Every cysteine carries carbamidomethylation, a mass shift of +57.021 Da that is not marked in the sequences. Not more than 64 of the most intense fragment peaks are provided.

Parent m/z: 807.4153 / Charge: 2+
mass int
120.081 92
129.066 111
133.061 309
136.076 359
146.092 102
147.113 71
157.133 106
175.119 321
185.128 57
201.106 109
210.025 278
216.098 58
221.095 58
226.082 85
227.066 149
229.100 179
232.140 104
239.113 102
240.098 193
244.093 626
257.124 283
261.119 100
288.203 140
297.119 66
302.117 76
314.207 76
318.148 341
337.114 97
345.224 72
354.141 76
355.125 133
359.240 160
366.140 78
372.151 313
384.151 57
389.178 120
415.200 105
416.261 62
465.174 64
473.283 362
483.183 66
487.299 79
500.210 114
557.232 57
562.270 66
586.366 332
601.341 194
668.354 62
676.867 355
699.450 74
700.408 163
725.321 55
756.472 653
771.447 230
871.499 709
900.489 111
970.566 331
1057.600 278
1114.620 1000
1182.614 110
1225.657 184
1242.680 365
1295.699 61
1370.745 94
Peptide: DQQQGSVDGLLNALR
Chance of being right: 99%
Theoretical neutral mass: 1612.8169 Da
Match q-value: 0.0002
Protein's organism: Porites lobata
Annotated peaks: 157.133 [int AL-CO], 175.119 [y1], 185.128 [int AL], 216.098 [a2], 226.082 [b2-H2O], 227.066 [b2-NH3], 244.093 [b2], 257.124 [int QQ], 288.203 [y2], 354.141 [b3-H2O], 355.125 [b3-NH3], 359.240 [y3], 372.151 [b3], 473.283 [y4], 483.183 [b4-NH3], 500.210 [b4], 557.232 [b5], 586.366 [y5], 676.867 [y13-H2O^2], 699.450 [y6], 725.321 [b7-H2O], 756.472 [y7], 871.499 [y8], 970.566 [y9], 1057.600 [y10], 1114.620 [y11], 1225.657 [y12-NH3], 1242.680 [y12], 1370.745 [y13]

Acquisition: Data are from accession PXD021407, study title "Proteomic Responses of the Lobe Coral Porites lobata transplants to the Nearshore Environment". The biological material was derived from Porites lobata. Experimental condition: material: coral fragment; extract: host S9 post-mitochondrial protein fraction, tryptic digest. Enzymatic digestion was performed using trypsin. Spectra were acquired by HCD fragmentation; the instrument was Q Exactive.